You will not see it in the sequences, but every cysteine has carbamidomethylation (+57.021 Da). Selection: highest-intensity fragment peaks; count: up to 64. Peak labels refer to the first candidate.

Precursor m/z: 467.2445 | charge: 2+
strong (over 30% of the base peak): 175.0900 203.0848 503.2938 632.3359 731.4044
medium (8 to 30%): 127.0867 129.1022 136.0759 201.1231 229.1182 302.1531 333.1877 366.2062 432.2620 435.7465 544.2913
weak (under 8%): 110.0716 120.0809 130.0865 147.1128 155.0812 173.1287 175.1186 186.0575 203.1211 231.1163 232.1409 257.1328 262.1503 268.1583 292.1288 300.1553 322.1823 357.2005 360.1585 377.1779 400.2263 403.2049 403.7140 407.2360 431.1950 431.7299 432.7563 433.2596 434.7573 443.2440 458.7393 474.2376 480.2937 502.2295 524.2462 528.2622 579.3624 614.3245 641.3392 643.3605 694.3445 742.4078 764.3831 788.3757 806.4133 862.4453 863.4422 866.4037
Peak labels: 173.1287 internal-VT-CO | 175.0900 a2 | 175.1186 y1 | 201.1231 internal-VT | 203.0848 b2 | 203.1211 internal-MV-CO | 229.1182 internal-VE | 231.1163 internal-MV | 232.1409 y2 | 300.1553 internal-VEA | 302.1531 b3 | 333.1877 y3 | 357.2005 y7-H2O++ | 360.1585 internal-MVE | 366.2062 y7++ | 431.1950 b4 | 431.7299 y8++ | 474.2376 a5 | 502.2295 b5 | 503.2938 y5 | 614.3245 y6-H2O | 632.3359 y6 | 731.4044 y7 | 862.4453 y8
Leading candidate: AMVEAVTGR
Conf.: confident
Modifications: none | Theoretical neutral mass: 932.4750 Da | Precursor error: -0.5 ppm | Cleavages seen: 8 of 8

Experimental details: Recorded for this sample: run type: standard. Dissociation method: HCD. Source: synthetic peptides.